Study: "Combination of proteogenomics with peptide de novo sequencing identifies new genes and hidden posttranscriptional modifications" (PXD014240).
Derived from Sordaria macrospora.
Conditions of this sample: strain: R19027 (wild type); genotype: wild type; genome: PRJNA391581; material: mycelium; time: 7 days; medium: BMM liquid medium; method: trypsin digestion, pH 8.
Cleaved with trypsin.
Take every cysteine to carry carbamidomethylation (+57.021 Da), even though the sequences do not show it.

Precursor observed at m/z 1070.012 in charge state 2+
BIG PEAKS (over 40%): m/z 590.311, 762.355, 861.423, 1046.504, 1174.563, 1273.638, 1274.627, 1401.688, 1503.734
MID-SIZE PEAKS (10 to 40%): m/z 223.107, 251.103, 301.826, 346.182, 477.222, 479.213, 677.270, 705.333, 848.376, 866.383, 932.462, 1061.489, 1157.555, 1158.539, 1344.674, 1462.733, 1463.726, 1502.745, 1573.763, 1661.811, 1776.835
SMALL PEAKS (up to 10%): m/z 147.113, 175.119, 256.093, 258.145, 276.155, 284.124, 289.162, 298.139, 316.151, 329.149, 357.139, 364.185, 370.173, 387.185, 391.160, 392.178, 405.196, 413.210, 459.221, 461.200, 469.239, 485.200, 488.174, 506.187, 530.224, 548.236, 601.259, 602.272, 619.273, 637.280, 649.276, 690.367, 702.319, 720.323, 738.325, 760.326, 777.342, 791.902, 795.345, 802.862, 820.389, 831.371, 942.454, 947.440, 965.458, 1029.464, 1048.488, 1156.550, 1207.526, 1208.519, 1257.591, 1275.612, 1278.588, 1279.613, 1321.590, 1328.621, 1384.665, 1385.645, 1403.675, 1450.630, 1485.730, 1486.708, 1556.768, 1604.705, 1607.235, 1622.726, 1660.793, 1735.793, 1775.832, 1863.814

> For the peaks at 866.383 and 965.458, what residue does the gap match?
A difference of 99.075 is observed; it matches valine (V), residue mass 99.068.

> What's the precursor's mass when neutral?
Neutral mass: 2138.009 Da; formula: (m/z − 1.00728) × 2.

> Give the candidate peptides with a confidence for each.
1. SYIDSATGAVQNAVGN(+0.98)IMGNR, 0.99

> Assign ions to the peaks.
y1 at 175.12, a2 at 223.11, b2 at 251.10, y2 at 289.16, IDS-H2O internal at 298.14, IDS internal at 316.15, y3 at 346.18, b3 at 364.19, IDSA internal at 387.19, YID internal at 392.18, b4-H2O at 461.20, y4 at 477.22, b4 at 479.21, b5-H2O at 548.24, y5 at 590.31, b6-H2O at 619.27, b6 at 637.28, y6 at 705.33, b7-H2O at 720.32, b7 at 738.33, y7 at 762.36, b8-H2O at 777.34, b8 at 795.35, b9-H2O at 848.38, y8 at 861.42, b9 at 866.38, y9 at 932.46, b10-H2O at 947.44, b10 at 965.46, y10-NH3 at 1029.46, y10 at 1046.50, parent-NH3++ at 1061.49, y11 at 1174.56, y12 at 1273.64, b13 at 1278.59, y13 at 1344.67, y14-NH3 at 1384.67, y14 at 1401.69, y15-NH3 at 1485.73, y15 at 1502.75, y16-NH3 at 1556.77, y16 at 1573.76, y17 at 1660.79, y18 at 1775.83, b18-NH3 at 1776.84